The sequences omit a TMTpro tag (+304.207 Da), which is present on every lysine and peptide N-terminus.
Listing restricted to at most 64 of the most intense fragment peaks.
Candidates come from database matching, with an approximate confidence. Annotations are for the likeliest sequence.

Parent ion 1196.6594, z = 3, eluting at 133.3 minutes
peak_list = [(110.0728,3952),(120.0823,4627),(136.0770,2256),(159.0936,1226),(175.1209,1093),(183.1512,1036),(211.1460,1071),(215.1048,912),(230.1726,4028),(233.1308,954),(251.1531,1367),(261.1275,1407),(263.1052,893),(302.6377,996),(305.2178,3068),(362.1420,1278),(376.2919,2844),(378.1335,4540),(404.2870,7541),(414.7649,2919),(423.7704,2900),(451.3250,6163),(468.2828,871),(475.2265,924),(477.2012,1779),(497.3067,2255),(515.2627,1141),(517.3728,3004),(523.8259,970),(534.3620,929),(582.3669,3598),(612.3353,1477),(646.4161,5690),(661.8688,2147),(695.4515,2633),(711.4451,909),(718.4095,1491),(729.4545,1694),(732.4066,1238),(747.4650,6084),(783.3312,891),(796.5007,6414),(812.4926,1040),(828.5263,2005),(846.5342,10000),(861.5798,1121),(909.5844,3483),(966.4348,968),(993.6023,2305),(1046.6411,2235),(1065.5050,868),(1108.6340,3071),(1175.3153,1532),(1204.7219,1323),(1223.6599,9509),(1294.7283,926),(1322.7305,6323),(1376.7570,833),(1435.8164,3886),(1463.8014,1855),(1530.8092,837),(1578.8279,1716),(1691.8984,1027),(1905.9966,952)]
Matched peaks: 451.3250 (y1 +K), 582.3669 (y2 +M), 695.4515 (y3 +L), 796.5007 (y4 +T), 909.5844 (y5 +L), 1046.6411 (y6 +H), 523.8259 (y6^2), 1204.7219 (y8 +SA), 1376.7570 (y10 +GD), 1463.8014 (y11 +S), 732.4066 (y11^2), 1578.8279 (y12 +D), 1691.8984 (y13 +L), 1905.9966 (y15 +DV), 404.2870 (b1 +V), 517.3728 (b2 +L), 646.4161 (b3 +E), 747.4650 (b4 +T), 846.5342 (b5 +V), 993.6023 (b6 +F), 1108.6340 (b7 +D), 1223.6599 (b8 +D), 1322.7305 (b9 +V), 1435.8164 (b10 +I), 729.4545 (b4-H2O), 828.5263 (b5-H2O), 376.2919 (a1), 1294.7283 (a9), 215.1048 (int DV), 251.1531 (int HL), 261.1275 (int IM(+15.99)), 263.1052 (int FD), 362.1420 (int M(+15.99)VD), 378.1335 (int FDD), 475.2265 (int DVIM(+15.99)), 477.2012 (int VFDD), 110.0728 (imm. H), 120.0823 (imm. F), 305.2178 (whole tag)
What it could be:
1. VLETVFDDVIM(+15.99)VDVLDSGDSAHLTLMK as its M+1 isotope [highly likely, 90%]
Chemical formula: C146[13C]14H262N32[15N]4O51S2 | Matched intensity: 77% | Backbone bonds with an ion: 22 of 26 | From protein: Glycogenin-1 (Gyg1, Q9R062) | Taxon: Mus musculus | Observed mass: 3586.956 Da (M+1 peak)

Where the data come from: The sample was prepared from Mus musculus. Sample conditions: material: whole brain. The sample was digested using trypsin. Note that the data were acquired on Q Exactive HF-X with HCD fragmentation.